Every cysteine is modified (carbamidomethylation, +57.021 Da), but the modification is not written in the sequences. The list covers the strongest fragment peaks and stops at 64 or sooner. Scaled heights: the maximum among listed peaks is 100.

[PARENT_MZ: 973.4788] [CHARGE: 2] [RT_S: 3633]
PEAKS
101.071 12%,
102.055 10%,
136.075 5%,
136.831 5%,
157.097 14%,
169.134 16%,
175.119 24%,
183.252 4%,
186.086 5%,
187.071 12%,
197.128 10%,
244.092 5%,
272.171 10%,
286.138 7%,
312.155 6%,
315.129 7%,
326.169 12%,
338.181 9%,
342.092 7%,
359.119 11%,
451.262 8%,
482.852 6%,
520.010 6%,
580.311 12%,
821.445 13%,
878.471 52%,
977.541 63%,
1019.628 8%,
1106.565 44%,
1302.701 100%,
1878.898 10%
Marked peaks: y_1+ +R at 175.119, y_2+ +Y at 338.181, y_3+ +L at 451.262, y_4+ +E at 580.311, y_6+ +QI at 821.445, y_7+ +G at 878.471, y_8+ +V at 977.541, y_9+ +E at 1106.565, y_11+ +PV at 1302.701, b_2+ +VG at 157.097, b_3+ +E at 286.138, internal PV-CO at 169.134, internal GQ at 186.086, internal GE at 187.071, internal PV at 197.128, internal QD at 244.092, internal DPV at 312.155, internal GEQ at 315.129, internal PVE at 326.169, internal QDD at 359.119, Q immonium at 101.071, E immonium at 102.055, Y immonium at 136.075
Best candidate: VGEQDDPVEVGQIELYR - 0.99
Elemental formula: C84H132N22O31
Share of listed intensity explained: 89%
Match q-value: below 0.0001
Protein: Flagellar basal-body rod protein FlgG (HMPREF9195_02218, A0AA87TE15)

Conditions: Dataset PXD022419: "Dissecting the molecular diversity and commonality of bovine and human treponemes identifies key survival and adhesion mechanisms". Experimental condition: material: cell pellet. Protein digestion was performed with trypsin. Source instrument: Q Exactive.